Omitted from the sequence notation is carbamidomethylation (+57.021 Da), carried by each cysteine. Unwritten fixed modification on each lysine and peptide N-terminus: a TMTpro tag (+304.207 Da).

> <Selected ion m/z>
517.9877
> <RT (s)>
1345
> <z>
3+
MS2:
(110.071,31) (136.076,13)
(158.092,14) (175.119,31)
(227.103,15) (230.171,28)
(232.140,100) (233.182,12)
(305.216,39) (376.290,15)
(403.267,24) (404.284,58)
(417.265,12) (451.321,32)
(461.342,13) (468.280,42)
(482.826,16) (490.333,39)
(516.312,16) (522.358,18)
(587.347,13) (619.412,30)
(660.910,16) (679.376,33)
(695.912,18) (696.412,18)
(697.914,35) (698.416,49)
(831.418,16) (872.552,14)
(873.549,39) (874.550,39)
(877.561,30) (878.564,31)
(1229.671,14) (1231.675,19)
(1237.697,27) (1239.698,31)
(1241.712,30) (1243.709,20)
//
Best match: KLNLQDGR
Est. probability: 90%
Other contenders: nothing close
Mods: only the fixed ones | Calculated mass: 1550.9390 Da | Error: +1.5 ppm | Observed mass: 1550.941 Da
Fragment ions: y1-NH3 = 158.092; y1 = 175.119; y2 = 232.140; cleaved tag = 305.216; b3++ = 482.826; b6++ = 660.910

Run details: Sample organism: Homo sapiens. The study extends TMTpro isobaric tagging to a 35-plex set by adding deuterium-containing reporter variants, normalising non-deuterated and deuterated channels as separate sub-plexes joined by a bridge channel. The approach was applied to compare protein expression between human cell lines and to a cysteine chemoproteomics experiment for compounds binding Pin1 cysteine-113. Cleaved with trypsin. Fragmentation type: HCD.